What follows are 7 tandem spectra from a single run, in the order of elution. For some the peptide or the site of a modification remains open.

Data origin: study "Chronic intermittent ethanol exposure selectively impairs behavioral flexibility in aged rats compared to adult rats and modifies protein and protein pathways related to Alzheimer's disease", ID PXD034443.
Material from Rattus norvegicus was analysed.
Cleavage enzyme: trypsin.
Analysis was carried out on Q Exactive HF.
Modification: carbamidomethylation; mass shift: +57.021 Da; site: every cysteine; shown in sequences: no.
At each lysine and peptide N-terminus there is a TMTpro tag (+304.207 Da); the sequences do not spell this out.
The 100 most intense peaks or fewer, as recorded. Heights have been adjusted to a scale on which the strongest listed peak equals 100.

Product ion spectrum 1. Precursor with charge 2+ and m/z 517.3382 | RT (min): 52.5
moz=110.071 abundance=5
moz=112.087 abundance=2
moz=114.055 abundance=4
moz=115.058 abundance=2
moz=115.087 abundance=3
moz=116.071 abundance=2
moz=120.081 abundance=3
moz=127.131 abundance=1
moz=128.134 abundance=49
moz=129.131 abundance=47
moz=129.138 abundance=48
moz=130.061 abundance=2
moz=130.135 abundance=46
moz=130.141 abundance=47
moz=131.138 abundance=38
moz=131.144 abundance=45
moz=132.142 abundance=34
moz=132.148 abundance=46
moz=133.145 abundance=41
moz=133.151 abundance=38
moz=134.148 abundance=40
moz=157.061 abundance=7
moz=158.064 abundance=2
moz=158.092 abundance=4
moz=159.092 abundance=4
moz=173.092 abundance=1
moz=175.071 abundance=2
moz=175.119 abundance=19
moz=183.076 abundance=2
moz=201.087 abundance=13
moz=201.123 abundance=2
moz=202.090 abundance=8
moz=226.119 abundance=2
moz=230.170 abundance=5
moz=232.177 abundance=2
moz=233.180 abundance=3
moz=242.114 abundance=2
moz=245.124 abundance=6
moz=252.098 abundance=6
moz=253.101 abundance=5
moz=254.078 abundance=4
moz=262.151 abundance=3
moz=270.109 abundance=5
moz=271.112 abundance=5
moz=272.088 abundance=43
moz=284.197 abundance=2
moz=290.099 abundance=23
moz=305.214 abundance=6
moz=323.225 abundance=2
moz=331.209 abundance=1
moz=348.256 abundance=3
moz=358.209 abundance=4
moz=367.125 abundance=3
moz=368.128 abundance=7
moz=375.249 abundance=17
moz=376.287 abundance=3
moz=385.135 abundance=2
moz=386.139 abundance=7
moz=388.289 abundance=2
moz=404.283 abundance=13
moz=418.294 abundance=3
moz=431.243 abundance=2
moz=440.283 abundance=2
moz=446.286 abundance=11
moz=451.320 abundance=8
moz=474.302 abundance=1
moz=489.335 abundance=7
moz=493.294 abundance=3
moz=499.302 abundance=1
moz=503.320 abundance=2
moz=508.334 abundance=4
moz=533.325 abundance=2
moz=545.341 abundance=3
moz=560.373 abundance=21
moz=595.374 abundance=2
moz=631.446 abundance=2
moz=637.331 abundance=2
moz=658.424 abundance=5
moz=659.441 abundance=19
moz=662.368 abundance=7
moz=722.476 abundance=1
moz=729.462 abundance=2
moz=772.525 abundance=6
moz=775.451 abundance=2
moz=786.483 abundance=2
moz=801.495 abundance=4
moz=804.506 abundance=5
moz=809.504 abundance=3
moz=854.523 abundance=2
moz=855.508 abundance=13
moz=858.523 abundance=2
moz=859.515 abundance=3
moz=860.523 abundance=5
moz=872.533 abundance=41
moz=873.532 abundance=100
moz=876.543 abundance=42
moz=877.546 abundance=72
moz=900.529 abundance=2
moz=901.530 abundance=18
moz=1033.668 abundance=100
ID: AIAVLSR, leaning
Measured neutral mass: 1032.662 Da
Peak labels:
* 112.087 = imm(R-NH3)
* 127.131 = tag reporter
* 128.134 = tag reporter
* 129.131 = tag reporter
* 129.138 = tag reporter
* 130.135 = tag reporter
* 130.141 = tag reporter
* 131.138 = tag reporter
* 131.144 = tag reporter
* 132.142 = tag reporter
* 132.148 = tag reporter
* 133.145 = tag reporter
* 133.151 = tag reporter
* 134.148 = tag reporter
* 158.092 = y1-NH3
* 175.119 = y1
* 245.124 = y2-NH3
* 262.151 = y2
* 305.214 = intact tag
* 348.256 = a1
* 358.209 = y3-NH3
* 474.302 = y4
* 489.335 = b2
* 508.334 = prec-H2O++
* 545.341 = y5
* 560.373 = b3
* 631.446 = a4
* 658.424 = y6
* 659.441 = b4
* 772.525 = b5
* 1033.668 = prec

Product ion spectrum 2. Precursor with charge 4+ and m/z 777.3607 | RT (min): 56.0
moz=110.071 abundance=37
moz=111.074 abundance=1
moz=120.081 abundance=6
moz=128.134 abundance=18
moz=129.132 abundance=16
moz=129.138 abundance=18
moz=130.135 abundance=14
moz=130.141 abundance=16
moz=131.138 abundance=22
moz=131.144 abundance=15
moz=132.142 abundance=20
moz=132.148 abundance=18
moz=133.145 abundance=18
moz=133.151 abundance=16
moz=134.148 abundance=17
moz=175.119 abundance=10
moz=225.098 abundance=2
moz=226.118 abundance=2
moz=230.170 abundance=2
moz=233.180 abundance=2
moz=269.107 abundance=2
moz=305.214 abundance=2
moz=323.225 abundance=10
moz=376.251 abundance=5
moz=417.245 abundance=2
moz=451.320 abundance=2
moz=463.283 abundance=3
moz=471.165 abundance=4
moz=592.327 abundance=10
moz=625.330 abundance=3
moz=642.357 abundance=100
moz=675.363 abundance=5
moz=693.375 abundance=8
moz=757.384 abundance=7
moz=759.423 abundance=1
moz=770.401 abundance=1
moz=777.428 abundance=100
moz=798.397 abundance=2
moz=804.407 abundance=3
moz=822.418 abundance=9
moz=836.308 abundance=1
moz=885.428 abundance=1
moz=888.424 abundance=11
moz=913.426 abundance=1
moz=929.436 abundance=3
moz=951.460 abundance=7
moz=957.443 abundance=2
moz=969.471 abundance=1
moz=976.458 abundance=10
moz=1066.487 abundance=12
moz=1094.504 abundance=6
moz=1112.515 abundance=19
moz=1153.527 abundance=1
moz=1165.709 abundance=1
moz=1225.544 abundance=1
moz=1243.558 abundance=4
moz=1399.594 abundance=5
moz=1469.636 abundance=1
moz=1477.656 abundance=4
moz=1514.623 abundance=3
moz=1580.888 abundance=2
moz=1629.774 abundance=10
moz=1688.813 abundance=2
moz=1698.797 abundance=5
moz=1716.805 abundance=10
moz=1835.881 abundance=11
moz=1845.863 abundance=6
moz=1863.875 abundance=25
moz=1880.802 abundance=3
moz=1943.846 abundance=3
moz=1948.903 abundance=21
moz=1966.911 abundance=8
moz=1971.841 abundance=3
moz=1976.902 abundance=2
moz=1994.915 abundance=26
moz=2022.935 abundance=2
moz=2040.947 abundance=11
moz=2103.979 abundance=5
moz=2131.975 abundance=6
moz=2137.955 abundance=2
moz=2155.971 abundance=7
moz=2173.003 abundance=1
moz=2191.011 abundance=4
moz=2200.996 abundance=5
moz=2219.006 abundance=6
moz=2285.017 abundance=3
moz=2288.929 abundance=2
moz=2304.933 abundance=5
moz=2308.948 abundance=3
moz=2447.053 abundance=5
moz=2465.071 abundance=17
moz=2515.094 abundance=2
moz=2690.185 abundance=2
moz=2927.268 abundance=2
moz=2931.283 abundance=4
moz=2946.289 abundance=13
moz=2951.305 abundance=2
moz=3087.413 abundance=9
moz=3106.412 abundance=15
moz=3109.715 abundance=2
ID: unidentified
Measured neutral mass: 3105.414 Da

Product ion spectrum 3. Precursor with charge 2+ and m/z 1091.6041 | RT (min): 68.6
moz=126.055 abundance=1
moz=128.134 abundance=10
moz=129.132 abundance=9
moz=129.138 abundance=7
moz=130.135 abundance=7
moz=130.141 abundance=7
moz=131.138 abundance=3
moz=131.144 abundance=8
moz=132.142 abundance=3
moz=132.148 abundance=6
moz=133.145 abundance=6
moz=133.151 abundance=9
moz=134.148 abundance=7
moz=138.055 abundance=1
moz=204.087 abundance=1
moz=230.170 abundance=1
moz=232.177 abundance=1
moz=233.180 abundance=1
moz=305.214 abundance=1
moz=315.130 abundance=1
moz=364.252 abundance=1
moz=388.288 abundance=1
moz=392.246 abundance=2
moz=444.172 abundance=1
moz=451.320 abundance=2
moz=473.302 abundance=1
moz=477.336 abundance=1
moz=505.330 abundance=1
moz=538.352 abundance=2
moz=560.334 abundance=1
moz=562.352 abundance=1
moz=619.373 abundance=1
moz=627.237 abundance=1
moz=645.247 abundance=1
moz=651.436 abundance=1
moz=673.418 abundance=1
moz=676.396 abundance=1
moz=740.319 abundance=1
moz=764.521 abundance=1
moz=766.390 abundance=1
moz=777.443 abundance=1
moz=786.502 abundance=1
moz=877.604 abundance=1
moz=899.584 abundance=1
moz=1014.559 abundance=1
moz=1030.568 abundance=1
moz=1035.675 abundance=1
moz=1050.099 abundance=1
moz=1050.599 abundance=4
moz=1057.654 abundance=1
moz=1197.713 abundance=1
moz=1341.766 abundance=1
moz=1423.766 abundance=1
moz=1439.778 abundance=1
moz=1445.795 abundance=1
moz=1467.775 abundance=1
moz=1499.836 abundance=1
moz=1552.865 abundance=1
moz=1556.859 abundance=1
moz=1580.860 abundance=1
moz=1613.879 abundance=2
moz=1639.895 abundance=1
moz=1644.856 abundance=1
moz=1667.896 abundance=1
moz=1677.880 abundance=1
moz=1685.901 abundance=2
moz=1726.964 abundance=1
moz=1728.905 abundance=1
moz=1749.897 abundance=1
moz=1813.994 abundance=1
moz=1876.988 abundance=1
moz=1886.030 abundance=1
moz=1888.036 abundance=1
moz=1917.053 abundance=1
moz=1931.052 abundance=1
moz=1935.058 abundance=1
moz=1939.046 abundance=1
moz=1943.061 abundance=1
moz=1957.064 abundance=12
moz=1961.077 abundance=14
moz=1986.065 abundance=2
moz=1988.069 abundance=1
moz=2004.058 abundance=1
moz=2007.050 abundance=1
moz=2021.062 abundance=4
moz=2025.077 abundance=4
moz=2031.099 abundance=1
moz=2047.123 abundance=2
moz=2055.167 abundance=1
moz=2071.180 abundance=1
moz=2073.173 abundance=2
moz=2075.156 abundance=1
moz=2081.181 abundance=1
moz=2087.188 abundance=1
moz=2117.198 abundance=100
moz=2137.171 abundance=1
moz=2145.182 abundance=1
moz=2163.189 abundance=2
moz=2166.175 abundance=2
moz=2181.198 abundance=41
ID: no peptide assigned
Measured neutral mass: 2181.194 Da

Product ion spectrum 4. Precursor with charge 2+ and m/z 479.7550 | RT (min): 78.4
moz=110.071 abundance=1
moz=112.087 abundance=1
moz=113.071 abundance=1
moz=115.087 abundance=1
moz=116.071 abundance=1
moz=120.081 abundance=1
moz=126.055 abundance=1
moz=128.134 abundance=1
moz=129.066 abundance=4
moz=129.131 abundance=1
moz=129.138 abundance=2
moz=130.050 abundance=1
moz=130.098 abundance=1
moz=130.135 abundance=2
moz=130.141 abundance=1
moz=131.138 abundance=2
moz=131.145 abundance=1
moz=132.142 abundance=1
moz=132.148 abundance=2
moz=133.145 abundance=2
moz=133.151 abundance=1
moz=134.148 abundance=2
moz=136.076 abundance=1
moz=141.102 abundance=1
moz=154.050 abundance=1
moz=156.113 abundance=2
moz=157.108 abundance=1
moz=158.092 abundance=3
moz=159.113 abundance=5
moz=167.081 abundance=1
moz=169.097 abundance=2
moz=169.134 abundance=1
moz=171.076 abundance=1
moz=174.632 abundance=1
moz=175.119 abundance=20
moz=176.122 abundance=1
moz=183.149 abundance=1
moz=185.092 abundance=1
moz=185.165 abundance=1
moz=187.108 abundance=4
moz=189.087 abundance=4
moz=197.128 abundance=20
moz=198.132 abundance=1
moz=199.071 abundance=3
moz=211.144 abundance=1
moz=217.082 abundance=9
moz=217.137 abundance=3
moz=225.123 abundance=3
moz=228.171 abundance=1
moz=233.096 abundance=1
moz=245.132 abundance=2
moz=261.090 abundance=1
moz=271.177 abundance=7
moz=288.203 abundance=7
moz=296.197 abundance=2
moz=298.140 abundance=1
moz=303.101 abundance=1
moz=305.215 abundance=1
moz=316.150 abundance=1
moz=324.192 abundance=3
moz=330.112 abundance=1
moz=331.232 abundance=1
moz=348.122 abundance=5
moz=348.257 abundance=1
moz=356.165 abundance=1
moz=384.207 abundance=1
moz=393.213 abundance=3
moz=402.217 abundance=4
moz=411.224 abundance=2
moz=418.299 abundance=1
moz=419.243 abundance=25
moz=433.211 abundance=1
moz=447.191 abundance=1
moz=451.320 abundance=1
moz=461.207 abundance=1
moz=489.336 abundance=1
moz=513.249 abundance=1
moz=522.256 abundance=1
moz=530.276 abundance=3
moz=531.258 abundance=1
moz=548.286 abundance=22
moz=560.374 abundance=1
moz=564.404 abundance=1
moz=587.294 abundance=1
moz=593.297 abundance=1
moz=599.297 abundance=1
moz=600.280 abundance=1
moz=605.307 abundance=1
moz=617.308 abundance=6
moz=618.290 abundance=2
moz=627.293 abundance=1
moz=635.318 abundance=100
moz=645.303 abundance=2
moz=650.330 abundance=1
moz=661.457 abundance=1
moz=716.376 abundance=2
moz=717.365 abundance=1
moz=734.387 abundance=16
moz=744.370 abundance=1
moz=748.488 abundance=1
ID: none found
Measured neutral mass: 957.495 Da

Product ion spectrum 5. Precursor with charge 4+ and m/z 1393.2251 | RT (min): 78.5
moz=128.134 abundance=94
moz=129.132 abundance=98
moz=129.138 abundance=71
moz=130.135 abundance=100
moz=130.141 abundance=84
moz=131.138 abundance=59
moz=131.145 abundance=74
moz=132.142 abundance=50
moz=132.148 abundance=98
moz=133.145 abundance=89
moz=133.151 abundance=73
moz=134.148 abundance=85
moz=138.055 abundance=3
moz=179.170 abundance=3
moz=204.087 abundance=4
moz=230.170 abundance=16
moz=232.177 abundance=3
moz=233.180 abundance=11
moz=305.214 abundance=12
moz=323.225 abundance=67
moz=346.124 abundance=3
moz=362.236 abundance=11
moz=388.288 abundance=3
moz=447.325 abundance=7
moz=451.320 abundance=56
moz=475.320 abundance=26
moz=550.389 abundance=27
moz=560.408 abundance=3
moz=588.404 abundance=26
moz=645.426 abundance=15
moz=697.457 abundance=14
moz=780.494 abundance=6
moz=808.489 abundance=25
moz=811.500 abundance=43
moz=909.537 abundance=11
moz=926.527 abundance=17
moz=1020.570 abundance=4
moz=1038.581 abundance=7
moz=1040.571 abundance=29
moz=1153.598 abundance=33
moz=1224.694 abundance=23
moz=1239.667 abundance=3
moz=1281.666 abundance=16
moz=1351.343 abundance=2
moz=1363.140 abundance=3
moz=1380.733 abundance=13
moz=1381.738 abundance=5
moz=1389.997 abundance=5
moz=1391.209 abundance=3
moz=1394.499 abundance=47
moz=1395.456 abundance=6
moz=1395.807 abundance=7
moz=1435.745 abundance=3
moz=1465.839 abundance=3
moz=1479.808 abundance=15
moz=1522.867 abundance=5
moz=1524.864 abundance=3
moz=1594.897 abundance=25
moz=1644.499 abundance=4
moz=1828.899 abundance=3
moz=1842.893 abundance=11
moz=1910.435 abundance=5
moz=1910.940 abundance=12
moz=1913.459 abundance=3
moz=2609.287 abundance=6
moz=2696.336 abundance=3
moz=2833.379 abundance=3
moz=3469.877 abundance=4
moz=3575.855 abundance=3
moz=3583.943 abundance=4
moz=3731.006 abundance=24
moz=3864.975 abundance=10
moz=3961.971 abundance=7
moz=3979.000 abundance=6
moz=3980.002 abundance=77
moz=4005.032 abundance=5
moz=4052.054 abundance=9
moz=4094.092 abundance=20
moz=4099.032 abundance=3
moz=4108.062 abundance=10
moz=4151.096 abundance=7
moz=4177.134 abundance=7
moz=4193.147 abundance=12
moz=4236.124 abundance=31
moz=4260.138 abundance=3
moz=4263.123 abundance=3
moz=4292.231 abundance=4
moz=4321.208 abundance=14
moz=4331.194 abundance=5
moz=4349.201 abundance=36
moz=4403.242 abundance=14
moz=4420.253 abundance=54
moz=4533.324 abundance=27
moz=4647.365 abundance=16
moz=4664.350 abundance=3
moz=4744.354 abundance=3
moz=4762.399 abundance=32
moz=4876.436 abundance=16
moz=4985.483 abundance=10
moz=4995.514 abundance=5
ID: not identified
Measured neutral mass: 5568.871 Da

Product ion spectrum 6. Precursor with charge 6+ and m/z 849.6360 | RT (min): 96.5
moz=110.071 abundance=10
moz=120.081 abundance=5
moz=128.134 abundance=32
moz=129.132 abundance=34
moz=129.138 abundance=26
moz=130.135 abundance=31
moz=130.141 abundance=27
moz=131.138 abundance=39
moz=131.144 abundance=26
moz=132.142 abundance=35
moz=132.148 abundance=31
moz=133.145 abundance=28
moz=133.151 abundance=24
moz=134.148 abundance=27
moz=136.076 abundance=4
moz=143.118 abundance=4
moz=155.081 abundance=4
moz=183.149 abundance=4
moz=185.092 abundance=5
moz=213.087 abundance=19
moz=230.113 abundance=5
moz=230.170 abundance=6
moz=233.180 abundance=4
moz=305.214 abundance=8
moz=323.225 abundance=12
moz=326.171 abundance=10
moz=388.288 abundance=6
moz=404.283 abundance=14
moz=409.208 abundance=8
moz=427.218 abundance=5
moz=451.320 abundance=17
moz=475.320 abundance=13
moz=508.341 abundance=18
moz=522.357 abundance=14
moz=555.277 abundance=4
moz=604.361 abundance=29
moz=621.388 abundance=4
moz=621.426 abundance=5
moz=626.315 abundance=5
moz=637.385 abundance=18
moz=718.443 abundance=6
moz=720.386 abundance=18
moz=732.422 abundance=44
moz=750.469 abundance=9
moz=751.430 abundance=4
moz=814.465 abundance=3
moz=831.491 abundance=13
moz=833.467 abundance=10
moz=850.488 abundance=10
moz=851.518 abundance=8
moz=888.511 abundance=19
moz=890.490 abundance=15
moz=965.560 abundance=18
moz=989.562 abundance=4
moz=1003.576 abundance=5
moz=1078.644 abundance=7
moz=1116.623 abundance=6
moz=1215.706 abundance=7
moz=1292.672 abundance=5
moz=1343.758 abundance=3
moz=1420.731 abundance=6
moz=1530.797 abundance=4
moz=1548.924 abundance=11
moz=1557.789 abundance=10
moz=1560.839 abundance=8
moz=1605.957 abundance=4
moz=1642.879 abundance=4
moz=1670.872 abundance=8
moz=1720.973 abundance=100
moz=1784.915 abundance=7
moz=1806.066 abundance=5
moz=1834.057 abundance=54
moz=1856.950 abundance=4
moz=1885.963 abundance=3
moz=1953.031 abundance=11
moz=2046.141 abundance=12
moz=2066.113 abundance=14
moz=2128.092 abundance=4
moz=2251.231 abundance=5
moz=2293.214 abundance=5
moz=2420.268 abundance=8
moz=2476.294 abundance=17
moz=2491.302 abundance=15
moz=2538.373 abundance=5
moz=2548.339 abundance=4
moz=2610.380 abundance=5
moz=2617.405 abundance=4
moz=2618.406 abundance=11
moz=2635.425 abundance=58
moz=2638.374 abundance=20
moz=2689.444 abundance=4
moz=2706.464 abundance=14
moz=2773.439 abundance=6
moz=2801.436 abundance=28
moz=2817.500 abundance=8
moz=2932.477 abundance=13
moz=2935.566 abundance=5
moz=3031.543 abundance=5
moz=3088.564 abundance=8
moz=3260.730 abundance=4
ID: none found
Measured neutral mass: 5091.772 Da

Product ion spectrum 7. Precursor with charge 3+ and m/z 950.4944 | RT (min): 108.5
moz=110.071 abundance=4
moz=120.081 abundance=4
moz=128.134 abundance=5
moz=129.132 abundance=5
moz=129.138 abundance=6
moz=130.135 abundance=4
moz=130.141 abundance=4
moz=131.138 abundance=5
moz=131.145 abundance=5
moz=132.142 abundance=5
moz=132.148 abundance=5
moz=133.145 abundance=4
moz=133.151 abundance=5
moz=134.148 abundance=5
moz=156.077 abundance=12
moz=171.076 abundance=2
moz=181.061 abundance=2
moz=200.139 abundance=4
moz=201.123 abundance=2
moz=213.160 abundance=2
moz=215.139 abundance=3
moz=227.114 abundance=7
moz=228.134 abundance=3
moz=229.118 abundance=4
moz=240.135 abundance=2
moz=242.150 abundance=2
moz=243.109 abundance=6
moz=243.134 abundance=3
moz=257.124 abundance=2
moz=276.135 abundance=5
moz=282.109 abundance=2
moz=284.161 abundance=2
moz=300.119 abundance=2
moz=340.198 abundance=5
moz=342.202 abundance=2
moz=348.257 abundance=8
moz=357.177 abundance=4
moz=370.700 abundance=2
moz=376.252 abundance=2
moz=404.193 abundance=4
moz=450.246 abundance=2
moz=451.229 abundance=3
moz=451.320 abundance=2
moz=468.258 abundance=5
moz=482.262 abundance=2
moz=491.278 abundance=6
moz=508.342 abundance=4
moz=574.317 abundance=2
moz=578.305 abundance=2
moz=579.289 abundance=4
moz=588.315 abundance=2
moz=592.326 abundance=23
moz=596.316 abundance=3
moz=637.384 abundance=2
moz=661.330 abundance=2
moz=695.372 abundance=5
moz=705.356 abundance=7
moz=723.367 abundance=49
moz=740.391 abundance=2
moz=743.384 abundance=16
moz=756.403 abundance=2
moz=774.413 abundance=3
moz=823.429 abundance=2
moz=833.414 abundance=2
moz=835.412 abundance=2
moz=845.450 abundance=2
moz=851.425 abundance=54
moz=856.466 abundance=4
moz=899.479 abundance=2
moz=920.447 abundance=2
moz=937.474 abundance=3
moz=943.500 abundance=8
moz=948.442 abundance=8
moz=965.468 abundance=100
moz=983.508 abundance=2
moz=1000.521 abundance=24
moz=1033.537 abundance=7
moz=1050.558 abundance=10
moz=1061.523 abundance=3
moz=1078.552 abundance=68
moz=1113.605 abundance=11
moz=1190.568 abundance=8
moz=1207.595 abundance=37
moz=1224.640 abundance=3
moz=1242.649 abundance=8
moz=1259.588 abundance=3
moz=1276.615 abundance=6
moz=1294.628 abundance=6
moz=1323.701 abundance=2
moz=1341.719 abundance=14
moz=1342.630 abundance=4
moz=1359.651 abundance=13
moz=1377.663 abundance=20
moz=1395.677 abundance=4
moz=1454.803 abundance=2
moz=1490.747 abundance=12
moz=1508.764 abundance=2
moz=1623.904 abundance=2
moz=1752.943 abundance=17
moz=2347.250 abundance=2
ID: none found
Measured neutral mass: 2848.461 Da